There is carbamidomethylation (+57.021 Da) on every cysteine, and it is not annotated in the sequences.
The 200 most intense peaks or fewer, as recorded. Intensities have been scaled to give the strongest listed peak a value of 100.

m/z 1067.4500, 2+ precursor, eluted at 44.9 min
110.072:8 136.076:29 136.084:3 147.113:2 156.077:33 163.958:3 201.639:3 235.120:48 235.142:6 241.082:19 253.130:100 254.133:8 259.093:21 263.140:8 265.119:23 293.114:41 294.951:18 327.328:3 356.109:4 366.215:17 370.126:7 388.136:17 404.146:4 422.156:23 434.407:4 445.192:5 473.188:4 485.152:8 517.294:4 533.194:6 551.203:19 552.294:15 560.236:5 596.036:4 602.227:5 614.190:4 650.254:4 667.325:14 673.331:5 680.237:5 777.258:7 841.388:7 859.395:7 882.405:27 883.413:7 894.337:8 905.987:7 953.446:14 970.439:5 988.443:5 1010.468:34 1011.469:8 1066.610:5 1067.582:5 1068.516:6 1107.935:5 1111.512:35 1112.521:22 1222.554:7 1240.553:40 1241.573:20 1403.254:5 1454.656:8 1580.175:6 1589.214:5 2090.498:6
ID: YEEEEDVETGASQDWLPH [secure, 99%]
Molecular formula: C92H128N22O37; Calculated mass: 2132.8811 Da; Bond coverage: 14 of 17; Protein match: rRNA methyltransferase 3, mitochondrial (MRM3, Q9HC36); Observed mass: 2132.885 Da
Matched peaks: 110.07 -> imm H, 136.08 -> imm Y, 156.08 -> y1, 235.12 -> y2-18, 241.08 -> internal EE-18, 253.13 -> y2, 254.13 -> y2 M+1, 259.09 -> internal EE, 265.12 -> a2, 293.11 -> b2, 366.22 -> y3, 370.13 -> internal EEE-18, 388.14 -> internal EEE, 404.15 -> b3-18, 422.16 -> b3, 445.19 -> internal DVET, 473.19 -> internal EEDV, 533.19 -> b4-18, 551.20 -> b4, 552.29 -> y4, 667.33 -> y5, 680.24 -> b5, 777.26 -> b6-18, 882.41 -> y7, 883.41 -> y7 M+1, 894.34 -> b7, 953.45 -> y8, 1010.47 -> y9, 1011.47 -> y9 M+1, 1111.51 -> y10, 1112.52 -> y10 M+1, 1222.55 -> y11-18, 1240.55 -> y11, 1454.66 -> y13

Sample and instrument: Sample from Homo sapiens. Fragmentation used: HCD.